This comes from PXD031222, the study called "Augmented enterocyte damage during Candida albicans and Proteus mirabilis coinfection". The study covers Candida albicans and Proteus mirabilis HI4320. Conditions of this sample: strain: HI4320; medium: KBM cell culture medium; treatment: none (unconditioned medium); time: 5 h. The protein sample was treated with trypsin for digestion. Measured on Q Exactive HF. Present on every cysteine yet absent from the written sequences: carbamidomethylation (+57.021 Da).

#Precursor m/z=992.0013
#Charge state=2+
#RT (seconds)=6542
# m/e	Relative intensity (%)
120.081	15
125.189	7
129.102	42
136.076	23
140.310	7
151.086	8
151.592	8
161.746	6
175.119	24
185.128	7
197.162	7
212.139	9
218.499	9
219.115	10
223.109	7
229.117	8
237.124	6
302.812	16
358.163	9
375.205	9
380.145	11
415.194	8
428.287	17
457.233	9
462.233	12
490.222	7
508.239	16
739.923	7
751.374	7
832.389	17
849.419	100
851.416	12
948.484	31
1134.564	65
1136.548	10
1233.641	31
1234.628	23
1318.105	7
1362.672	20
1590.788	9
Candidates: {"KTYDLEVWVPAQNTYR": "99%"}
Modifications: none
Matched intensity: 59%
Bonds covered: 8 of 15
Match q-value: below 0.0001
Protein match: Serine--tRNA ligase (serS, B4EV93)
Species: Proteus mirabilis
Assignments: Imm-Y = 136.076; y1 = 175.119; b2-H2O = 212.139; int. DL = 229.117; b3-H2O = 375.205; int. TYD = 380.145; int. EVW = 415.194; b4-H2O = 490.222; b4 = 508.239; y7-NH3 = 832.389; b7 = 849.419; y8 = 948.484; b9 = 1134.564; y10 = 1233.641; y11 = 1362.672; y13 = 1590.788